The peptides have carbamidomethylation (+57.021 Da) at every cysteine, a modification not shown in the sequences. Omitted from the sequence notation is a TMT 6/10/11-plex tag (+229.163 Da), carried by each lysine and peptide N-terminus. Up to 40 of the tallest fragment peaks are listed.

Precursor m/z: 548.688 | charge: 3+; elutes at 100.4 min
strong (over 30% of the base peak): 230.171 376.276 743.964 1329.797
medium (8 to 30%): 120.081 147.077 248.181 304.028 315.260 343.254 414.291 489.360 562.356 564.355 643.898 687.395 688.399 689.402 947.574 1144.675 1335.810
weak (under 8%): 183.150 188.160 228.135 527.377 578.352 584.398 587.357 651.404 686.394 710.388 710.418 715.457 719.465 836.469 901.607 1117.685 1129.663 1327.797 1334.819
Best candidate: IALGIPLPEIK with a sodium ion in place of a proton (+21.982 Da); the site is not settled
Estimated probability: 90%
Protein match: Carbamoyl-phosphate synthase [ammonia], mitochondrial (Cps1, Q8C196)
Matched peaks:
230.171 → cleaved tag
376.276 → y1
343.254 → b1
947.574 → y6
315.260 → a1
414.291 → b2
489.360 → y2
584.398 → b4
527.377 → b3
1117.685 → y8
651.404 → y10^2

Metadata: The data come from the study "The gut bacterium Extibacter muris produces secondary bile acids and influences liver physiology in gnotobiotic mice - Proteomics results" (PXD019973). Sample: Mus musculus. Experimental condition: material: liver. Digestion of the proteins employed trypsin. Spectrometer: Q Exactive HF.